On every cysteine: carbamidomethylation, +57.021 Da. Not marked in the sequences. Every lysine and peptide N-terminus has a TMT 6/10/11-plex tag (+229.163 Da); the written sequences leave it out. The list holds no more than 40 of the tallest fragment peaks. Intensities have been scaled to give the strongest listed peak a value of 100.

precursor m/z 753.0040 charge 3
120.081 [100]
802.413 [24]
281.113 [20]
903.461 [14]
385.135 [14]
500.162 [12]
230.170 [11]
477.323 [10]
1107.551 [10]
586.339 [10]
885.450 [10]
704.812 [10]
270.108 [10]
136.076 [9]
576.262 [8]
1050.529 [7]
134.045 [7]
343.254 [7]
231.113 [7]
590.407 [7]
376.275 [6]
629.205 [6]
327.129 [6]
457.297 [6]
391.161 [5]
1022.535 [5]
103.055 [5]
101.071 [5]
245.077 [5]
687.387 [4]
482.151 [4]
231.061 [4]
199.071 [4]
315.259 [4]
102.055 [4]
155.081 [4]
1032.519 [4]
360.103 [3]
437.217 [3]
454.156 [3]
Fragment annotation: 134.045: y1 | 281.113: y2 | 343.254: b1 | 457.297: b2 | 586.339: b3 | 687.387: b4 | 802.413: b5 | 903.461: b6 | 1050.529: b7 | 1107.551: b8 | 391.161: y3-H2O | 885.450: b6-H2O | 1032.519: b7-H2O | 315.259: a1 | 1022.535: a7 | 155.081: int(GP) | 231.061: int(DD) | 245.077: int(DE) | 270.108: int(PGD) | 327.129: int(GPGD) | 360.103: int(DDE) | 385.135: int(PGDD) | 500.162: int(PGDDD) | 629.205: int(PGDDDE) | 101.071: imm Q | 102.055: imm E | 120.081: imm F | 230.170: whole tag
Assignment: INETDTFGPGDDDEIQFD
Certainty: secure, 99%
Modified residues: only the fixed ones | Elemental formula: C94[13C]4H142N21[15N]O39 | Monoisotopic mass: 2255.9909 Da | Error: -0.3 ppm | Bonds covered: 10 of 17 | Peptide ends: one end was not made by the enzyme | Order taken from the database: P9-Q16

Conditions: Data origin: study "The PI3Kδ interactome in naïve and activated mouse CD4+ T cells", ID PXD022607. The biological material was derived from Mus musculus. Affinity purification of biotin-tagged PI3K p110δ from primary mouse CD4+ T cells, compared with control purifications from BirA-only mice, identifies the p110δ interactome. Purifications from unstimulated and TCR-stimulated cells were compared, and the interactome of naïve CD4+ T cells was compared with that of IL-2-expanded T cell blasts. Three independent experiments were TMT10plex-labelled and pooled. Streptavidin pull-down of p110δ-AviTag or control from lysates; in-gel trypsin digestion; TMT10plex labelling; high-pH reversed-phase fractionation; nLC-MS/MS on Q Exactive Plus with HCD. Experimental condition: material: CD4+ T cell blasts; extract: streptavidin affinity purification; mixed: p110δ-AviTag vs control pull-down, unstimulated vs TCR-stimulated. The proteins had been digested by trypsin. Measured on Q Exactive Plus (HCD).